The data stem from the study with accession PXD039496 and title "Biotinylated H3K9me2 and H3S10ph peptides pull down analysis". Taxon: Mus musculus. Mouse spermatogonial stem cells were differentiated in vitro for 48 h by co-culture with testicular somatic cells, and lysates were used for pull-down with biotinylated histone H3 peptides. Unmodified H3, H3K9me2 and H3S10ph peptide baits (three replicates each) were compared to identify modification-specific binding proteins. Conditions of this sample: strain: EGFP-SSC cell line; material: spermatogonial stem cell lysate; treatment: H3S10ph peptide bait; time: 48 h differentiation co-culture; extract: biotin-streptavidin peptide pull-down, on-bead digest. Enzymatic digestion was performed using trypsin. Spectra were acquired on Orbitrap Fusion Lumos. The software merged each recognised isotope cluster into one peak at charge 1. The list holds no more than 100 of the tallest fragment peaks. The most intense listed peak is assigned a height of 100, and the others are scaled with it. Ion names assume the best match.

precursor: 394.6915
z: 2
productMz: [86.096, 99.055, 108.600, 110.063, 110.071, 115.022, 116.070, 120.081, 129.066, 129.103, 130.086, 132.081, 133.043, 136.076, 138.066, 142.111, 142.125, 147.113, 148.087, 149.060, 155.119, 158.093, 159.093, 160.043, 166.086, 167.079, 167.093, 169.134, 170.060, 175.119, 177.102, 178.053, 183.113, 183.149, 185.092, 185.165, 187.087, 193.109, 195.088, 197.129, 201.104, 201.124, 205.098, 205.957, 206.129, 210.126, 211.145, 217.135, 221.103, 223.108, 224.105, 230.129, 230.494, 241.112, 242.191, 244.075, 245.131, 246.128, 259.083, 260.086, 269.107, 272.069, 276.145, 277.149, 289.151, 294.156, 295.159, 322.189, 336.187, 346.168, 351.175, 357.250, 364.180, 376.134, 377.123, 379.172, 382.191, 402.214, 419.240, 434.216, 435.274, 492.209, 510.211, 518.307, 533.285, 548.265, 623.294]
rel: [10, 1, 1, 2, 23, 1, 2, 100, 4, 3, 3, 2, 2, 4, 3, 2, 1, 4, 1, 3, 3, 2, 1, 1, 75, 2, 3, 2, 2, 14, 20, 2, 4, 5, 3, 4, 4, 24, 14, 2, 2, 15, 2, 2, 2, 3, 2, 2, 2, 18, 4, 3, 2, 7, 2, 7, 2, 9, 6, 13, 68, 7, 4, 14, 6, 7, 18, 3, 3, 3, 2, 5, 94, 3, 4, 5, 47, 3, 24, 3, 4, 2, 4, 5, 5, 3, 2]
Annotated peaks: 166.086: y1, 223.108: y2, 269.107: b2, 382.191: b3, 623.294: b6, 205.098: y2-H2O, 364.180: b3-H2O, 548.265: b5-H2O, 241.112: a2, 183.149: int LP-CO, 185.092: int PS, 211.145: int LP, 245.131: int ML, 86.096: Imm-L/I, 110.071: Imm-H, 120.081: Imm-F
Top hit: HMLPSGF
How sure: moderate
Neutral mass: 787.368 Da